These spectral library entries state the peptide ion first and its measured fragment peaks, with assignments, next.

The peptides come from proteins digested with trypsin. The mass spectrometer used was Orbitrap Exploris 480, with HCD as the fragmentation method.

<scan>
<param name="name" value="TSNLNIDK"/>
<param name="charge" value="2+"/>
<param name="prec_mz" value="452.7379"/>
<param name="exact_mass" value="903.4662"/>
<MZ>161.091 136.075 404.741 147.112 129.102 716.389 228.133 489.265 262.139 182.080 189.086 803.421 116.070 130.086 602.346 375.222 209.091 143.080 573.807 545.799 165.054 175.118 200.138 545.297 181.096 342.175 156.076 193.096 418.265 699.364 677.361 202.081 239.102 569.259 472.236 786.397 546.319 413.747 185.164 110.071 529.300 340.131 187.144 587.805 369.223 494.773 523.287 466.256 440.258 542.286 480.258 145.060 226.118 244.128 343.163 429.207 550.289 570.273 171.076 120.080 173.128 398.730 158.091 768.385 612.329 814.399 325.150 317.219 303.128 509.269 149.074 159.076 466.763 482.235 412.181 559.793 551.796 693.359 183.112 255.143 565.797 508.775 161.074 537.285 197.127 642.327 201.123 384.735 488.774 674.383 315.167 431.880 355.192 533.266 173.091 455.262 314.183 664.308 371.861 203.102</MZ>
<h>100 95 63 57 51 51 50 50 48 46 43 41 40 32 32 29 28 28 27 26 26 25 25 24 23 20 20 19 17 16 16 16 14 14 14 13 13 13 12 12 12 11 11 10 10 10 10 9 9 9 9 8 8 8 8 8 8 8 8 7 7 7 7 7 7 7 7 7 7 7 7 6 6 6 6 6 6 6 6 6 6 6 6 6 6 5 5 5 5 5 5 5 5 5 5 5 5 5 5 5</h>
<ann>"a2" "" "" "y1" "y1-H2O" "y6" "" "y4" "y2" "" "b2" "y7" "" "y1-NH3" "y5" "y3" "" "" "" "" "" "" "" "" "" "NLN internal" "" "" "" "y6-NH3" "" "" "" "" "y4-NH3" "y7-NH3" "" "" "" "" "" "" "" "" "" "" "" "" "" "" "" "" "" "y2-H2O" "" "SNLN internal" "" "" "b2-H2O" "" "" "" "" "" "" "" "" "" "b3" "" "" "" "" "" "" "" "" "" "" "" "" "" "" "" "" "" "" "" "" "" "SNL internal" "" "" "" "" "NLNI internal" "" "" "" ""</ann>
</scan>
Conf.: 0.99